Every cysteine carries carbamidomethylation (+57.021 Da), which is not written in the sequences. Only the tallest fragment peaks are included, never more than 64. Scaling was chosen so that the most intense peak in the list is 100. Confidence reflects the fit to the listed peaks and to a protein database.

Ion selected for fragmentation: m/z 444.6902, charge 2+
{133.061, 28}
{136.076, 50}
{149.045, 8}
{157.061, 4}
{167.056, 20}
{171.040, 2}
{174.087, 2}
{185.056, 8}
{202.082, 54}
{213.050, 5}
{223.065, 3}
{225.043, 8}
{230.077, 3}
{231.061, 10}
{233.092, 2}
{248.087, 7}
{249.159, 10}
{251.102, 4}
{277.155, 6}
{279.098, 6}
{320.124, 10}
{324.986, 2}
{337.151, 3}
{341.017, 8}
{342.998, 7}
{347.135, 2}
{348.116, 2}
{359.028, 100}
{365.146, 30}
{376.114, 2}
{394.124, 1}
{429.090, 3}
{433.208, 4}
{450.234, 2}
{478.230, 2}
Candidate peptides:
#1 SNYLYDN (99%)
PTMs: none
Molecular formula: C39H53N9O15
Calculated monoisotopic mass: 887.3661 Da
Share of listed intensity explained: 55%
Neutral mass: 887.366 Da
Annotation:
- 133.061: y1
- 136.076: imm Y
- 174.087: a2
- 185.056: b2-NH3
- 202.082: b2
- 230.077: y2-H2O
- 231.061: y2-NH3
- 248.087: y2
- 249.159: internal-YL-CO
- 251.102: internal-YD-CO
- 277.155: internal-YL
- 279.098: internal-YD
- 337.151: a3
- 347.135: b3-H2O
- 348.116: b3-NH3
- 365.146: b3
- 394.124: y3-NH3
- 450.234: a4
- 478.230: b4

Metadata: Biological source: Homo sapiens. Experimental condition: strain: Nalm-6; material: leukaemia cells isolated from co-culture; health: acute lymphoblastic leukaemia; medium: RPMI 1640 with 10% FBS; extract: phosphopeptides (TiO2 enrichment). Digest: trypsin. Instrument and fragmentation method: Q Exactive, HCD.